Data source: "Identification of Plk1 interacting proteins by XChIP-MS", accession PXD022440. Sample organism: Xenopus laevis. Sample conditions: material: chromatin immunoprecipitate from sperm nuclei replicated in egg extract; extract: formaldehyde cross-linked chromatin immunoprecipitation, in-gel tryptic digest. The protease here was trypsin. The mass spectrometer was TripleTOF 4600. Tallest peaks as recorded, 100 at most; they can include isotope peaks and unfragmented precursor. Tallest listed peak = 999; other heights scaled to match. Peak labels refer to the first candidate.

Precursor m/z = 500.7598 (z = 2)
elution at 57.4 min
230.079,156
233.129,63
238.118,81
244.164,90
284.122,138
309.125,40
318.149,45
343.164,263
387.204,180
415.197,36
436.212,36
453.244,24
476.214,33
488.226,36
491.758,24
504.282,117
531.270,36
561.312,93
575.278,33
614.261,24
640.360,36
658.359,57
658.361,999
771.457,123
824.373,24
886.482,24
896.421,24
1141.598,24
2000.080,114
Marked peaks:
| m/z | ion |
|---|---|
| 230.079 | b2 |
| 244.164 | y2 |
| 318.149 | int(GPY) |
| 343.164 | b3 |
| 415.197 | int(PGPY) |
| 491.758 | precursor-H2O²⁺ |
| 504.282 | y4 |
| 561.312 | y5 |
| 658.359 | y6 |
| 771.457 | y7 |
| 886.482 | y8 |
Possible peptides:
* NDLPGPYPK [near certain]
Molecular formula: C46H69N11O14
Monoisotopic mass: 999.5025 Da
Error: +2.5 ppm
Intensity explained: 35%
Cleavages seen: 6 of 8
Measured neutral mass: 999.505 Da
Stretches of unproven order: P6-Y7, P8-K9